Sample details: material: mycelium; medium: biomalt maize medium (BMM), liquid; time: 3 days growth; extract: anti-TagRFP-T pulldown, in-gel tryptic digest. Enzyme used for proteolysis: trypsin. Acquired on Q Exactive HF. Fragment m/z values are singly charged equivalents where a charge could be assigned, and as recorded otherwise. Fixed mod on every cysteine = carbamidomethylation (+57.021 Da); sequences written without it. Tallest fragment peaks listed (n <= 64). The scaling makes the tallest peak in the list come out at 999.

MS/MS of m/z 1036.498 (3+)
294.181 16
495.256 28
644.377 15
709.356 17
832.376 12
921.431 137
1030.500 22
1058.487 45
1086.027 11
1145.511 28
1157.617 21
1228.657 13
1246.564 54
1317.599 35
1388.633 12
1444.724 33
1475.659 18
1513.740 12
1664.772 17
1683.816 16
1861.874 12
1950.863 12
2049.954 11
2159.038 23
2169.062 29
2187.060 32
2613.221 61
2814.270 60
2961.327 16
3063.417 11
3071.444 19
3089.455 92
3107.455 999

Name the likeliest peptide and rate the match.
* SLLSSRPVTTDATDSTSAATSHPDVDSNFK - almost certain

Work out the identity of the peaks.
294.181 = y2; 495.256 = y4; 644.377 = b6; 709.356 = y6; 832.376 = y16(2+); 921.431 = y8; 1030.500 = p-18(3+); 1058.487 = y9; 1145.511 = y10; 1157.617 = b11; 1228.657 = b12; 1246.564 = y11; 1317.599 = y12; 1388.633 = y13; 1444.724 = b14; 1475.659 = y14; 1513.740 = b15-18; 1950.863 = y19; 2049.954 = b21; 2159.038 = a22; 2169.062 = b22-18; 2187.060 = b22; 2613.221 = b26; 2814.270 = b28; 2961.327 = b29; 3107.455 = p

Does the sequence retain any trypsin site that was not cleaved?
The peptide contains none.

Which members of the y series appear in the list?
y2, y4, y6, y8, y9, y10, y11, y12, y13, y14, y16 and y19.

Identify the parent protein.
Transport protein USO1 (SMACR_09359, A0A8S8ZFR5), residues 1402 to 1431.

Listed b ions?
b6, b11, b12, b14, b21, b22, b26, b28 and b29.